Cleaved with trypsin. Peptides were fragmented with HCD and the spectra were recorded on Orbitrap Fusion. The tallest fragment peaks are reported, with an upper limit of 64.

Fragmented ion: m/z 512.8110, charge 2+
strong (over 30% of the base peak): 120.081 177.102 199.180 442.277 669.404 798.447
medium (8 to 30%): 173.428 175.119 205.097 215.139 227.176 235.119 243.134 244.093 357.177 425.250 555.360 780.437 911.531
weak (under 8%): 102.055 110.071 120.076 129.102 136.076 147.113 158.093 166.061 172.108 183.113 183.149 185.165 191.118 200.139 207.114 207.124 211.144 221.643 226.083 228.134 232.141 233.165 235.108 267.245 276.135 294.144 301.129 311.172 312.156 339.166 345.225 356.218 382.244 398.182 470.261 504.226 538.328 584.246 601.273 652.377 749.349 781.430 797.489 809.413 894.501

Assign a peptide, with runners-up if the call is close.
ILENIPLGR
Estimated probability: 0.99
Next best: n/a

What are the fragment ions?
ion	m/z
imm. E	102.055
y1-NH3+	158.093
y1+	175.119
IP-CO internal	183.149
a2+	199.180
NI-CO internal	200.139
IP internal	211.144
LE-CO internal	215.139
y4++	221.643
EN-H2O internal	226.083
b2+	227.176
NI internal	228.134
y2+	232.141
LE internal	243.134
EN internal	244.093
LEN-H2O internal	339.166
y3+	345.225
b3+	356.218
LEN internal	357.177
y4-NH3+	425.250
y4+	442.277
b4+	470.261
y5+	555.360
y6-NH3+	652.377
y6+	669.404
y7-H2O+	780.437
y7+	798.447
y8-NH3+	894.501
y8+	911.531

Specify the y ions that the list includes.
y1, y2, y3, y4, y5, y6, y7 and y8.

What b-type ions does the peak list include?
b2, b3 and b4.

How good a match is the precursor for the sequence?
Calculated m/z 512.8111 implies an error of -0.2 ppm.